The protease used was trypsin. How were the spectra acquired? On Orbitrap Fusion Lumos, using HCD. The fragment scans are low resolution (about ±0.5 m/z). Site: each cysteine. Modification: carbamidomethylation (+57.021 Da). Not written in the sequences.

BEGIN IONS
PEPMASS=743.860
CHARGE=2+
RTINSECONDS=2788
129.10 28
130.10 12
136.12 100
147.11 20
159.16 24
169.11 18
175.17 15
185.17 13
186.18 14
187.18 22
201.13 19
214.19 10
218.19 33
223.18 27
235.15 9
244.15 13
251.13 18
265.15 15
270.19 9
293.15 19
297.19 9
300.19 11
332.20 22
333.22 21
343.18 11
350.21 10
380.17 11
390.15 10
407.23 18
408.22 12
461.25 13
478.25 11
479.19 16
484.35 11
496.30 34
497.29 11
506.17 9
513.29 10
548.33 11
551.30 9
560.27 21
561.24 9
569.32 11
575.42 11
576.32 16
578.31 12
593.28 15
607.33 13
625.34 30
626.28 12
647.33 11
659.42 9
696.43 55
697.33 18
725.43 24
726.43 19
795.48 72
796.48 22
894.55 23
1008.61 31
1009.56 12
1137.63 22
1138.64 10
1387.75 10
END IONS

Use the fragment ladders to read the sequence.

Precursor m/z = 743.860, charge = 2+, neutral mass = 1485.705 Da.

y ladder, starting at 19.018 for water plus a proton, read from the C-terminus:
y1 147.11: +128.09 = K/Q
y2 218.19: +71.08 = A
y3 333.22: +115.03 = D
y4 496.30: +163.08 = Y
y5 625.34: +129.04 = E
y6 696.43: +71.09 = A
y7 795.48: +99.05 = V
y8 894.55: +99.07 = V
y9 1008.61: +114.06 = N
y10 1137.63: +129.02 = E
y12 1387.75: +250.12 = possibly H + L/I, or S + Y
From the end of the y ladder to the whole peptide (MH+): 98.96 = V

Series: b; read from: N-terminus; start: a proton (1.007):
b? 187.18: +186.17 = possibly W, or A + D, or E + G, or S + V
b? 350.21: +163.03 = Y
b? 479.19: +128.98 = E
b? 593.28: +114.09 = N

Between the cleavages of b 187.18 and y 1387.75, by the precursor mass: 87.21 = S

The matched sequence, VSYENVVAEYDAK, has a theoretical mass of 1485.699 Da. The masses do not tell K from Q, so that choice is not read from the ladders.

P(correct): 0.99
Fragment assignments: y1-H2O = 129.10, Imm-Y = 136.12, y1 = 147.11, a2 = 159.16, b2-H2O = 169.11, b2 = 187.18, y2 = 218.19, b3-H2O = 332.20, y3 = 333.22, b3 = 350.21, b4-H2O = 461.25, y4-H2O = 478.25, b4 = 479.19, y4 = 496.30, y4+i = 497.29, y10²⁺ = 569.32, b5-NH3 = 576.32, b5 = 593.28, y5-H2O = 607.33, y5 = 625.34, y5+i = 626.28, y6 = 696.43, y6+i = 697.33, y7 = 795.48, y7+i = 796.48, y8 = 894.55, y9 = 1008.61, y9+i = 1009.56, y10 = 1137.63, y10+i = 1138.64, y12 = 1387.75